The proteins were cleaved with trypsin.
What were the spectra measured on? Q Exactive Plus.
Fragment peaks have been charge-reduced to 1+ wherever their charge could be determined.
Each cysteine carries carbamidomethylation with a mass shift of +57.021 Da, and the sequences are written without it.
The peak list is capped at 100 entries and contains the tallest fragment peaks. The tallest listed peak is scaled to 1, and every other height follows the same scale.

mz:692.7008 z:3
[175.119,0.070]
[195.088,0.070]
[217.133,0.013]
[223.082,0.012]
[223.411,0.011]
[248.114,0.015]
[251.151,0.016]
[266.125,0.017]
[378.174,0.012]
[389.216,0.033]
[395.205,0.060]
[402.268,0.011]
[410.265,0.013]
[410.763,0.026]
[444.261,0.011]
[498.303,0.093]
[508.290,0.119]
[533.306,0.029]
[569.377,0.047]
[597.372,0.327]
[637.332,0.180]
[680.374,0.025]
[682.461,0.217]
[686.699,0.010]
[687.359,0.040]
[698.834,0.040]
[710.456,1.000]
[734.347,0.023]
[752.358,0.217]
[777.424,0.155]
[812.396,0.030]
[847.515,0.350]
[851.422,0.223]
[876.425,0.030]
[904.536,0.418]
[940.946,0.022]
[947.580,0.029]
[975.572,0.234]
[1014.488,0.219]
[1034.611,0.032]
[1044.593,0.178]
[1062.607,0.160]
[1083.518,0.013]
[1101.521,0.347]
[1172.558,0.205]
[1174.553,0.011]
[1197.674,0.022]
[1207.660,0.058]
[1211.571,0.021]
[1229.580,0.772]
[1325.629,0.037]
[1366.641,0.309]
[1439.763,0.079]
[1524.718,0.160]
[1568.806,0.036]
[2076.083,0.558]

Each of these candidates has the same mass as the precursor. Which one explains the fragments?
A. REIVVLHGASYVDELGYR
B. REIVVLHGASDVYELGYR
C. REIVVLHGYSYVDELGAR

The answer is A, REIVVLHGASYVDELGYR.

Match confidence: 99%
Marked peaks:
175.119,y1
195.088,int. HG
251.151,int. LH
266.125,int. HGA
378.174,y3-NH3
395.205,y3
444.261,b8-NH3^2
498.303,b4
508.290,y4
569.377,a5
597.372,b5
637.332,y5
682.461,a6
686.699,prec-H2O^3
710.456,b6
734.347,y6-H2O
752.358,y6
847.515,b7
851.422,y7
904.536,b8
947.580,a9
975.572,b9
1014.488,y8
1034.611,a10
1044.593,b10-H2O
1062.607,b10
1083.518,y9-H2O
1101.521,y9
1172.558,y10
1207.660,b11-H2O
1211.571,y11-H2O
1229.580,y11
1366.641,y12
1439.763,b13
1568.806,b14
2076.083,prec